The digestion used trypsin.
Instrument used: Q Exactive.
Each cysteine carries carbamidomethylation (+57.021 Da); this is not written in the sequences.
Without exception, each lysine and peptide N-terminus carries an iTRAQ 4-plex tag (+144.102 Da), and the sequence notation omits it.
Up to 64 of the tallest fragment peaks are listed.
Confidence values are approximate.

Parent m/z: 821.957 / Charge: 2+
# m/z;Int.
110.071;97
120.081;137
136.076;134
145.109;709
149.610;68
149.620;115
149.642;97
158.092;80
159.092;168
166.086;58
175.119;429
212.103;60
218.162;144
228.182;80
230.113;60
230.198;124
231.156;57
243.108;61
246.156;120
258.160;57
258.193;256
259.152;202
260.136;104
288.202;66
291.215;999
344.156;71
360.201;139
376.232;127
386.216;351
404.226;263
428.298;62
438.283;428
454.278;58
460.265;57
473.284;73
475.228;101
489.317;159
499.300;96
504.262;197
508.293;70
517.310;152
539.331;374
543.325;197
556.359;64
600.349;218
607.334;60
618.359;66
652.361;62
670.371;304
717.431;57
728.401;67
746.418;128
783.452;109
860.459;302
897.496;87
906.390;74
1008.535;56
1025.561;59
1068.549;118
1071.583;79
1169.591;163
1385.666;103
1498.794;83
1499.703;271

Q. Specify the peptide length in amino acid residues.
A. 12 residues.

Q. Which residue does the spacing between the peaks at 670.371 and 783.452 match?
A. Delta = 113.081; match: leucine or isoleucine (L/I) (residue mass 113.084).

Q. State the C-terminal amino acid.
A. That is lysine (K).

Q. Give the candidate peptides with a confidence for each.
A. TGTLTQNIMTFK
Chance of being right: 99%
Other candidates: none in contention

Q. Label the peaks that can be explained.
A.
| m/z | ion |
|---|---|
| 120.081 | imm. F |
| 145.109 | tag ion |
| 212.103 | internal TQ-H2O |
| 218.162 | a1 |
| 230.113 | internal TQ |
| 243.108 | internal QN |
| 246.156 | b1 |
| 291.215 | y1 |
| 344.156 | internal TQN |
| 376.232 | a3 |
| 386.216 | b3-H2O |
| 404.226 | b3 |
| 438.283 | y2 |
| 489.317 | a4 |
| 499.300 | b4-H2O |
| 517.310 | b4 |
| 539.331 | y3 |
| 600.349 | b5-H2O |
| 618.359 | b5 |
| 652.361 | y4-H2O |
| 670.371 | y4 |
| 728.401 | b6-H2O |
| 746.418 | b6 |
| 783.452 | y5 |
| 860.459 | b7 |
| 897.496 | y6 |
| 1008.535 | y7-NH3 |
| 1025.561 | y7 |

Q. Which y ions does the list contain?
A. y1, y2, y3, y4, y5, y6 and y7.

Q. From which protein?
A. Phospholipid-transporting ATPase IC (Atp8b1, Q148W0), residues 456 to 467; it is shared, with other genes numbering 2.